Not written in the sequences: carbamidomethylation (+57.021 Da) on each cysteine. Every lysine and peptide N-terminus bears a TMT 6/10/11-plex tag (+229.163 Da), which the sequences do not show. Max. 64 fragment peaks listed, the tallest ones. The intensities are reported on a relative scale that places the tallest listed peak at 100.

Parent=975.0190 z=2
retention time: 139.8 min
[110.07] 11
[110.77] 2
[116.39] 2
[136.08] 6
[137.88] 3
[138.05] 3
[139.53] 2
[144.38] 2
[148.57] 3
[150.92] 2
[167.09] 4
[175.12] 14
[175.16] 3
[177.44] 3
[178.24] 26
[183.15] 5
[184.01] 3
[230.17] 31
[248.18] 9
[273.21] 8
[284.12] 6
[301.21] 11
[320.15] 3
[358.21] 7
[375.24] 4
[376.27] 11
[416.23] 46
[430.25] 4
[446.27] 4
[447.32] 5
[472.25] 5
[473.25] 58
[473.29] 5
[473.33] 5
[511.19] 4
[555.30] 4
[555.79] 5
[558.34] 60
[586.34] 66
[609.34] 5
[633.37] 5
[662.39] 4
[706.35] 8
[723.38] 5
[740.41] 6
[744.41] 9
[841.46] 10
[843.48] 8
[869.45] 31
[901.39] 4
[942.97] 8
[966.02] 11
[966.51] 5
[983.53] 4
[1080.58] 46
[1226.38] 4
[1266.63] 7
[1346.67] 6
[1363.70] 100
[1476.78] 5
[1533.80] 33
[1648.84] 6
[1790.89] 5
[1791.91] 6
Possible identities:
1. ADGIPGEPLFNYASIR, firm
Monoisotopic mass: 1948.0257 Da | Error: -1.2 ppm | Bond coverage: 13 of 15 | From protein: EGF domain-specific O-linked N-acetylglucosamine transferase (EOGT, A0ABI7W5S2) | Position in protein: 34-49 | Order not fixed by the main ion series: L9-F10, S14-I15
Fragment assignments: 175.12 y1 | 375.24 y3 | 446.27 y4 | 609.34 y5 | 723.38 y6 | 983.53 y8 | 1080.58 y9 | 1266.63 y11 | 1363.70 y12 | 1476.78 y13 | 1533.80 y14 | 1648.84 y15 | 301.21 b1 | 416.23 b2 | 473.25 b3 | 586.34 b4 | 740.41 b6 | 869.45 b7 | 966.51 b8 | 358.21 y3-NH3 | 706.35 y6-NH3 | 1346.67 y12-NH3 | 273.21 a1 | 558.34 a4 | 841.46 a7 | 966.02 precursor-H2O 2+ | 284.12 int PGE | 472.25 int PLFN | 136.08 immonium Y | 230.17 whole tag

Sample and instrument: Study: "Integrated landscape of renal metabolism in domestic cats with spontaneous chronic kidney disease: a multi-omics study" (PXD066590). Species: Felis catus. Sample details: material: kidney cortex. Protein cleavage by trypsin. The spectra were recorded on Orbitrap Fusion Lumos.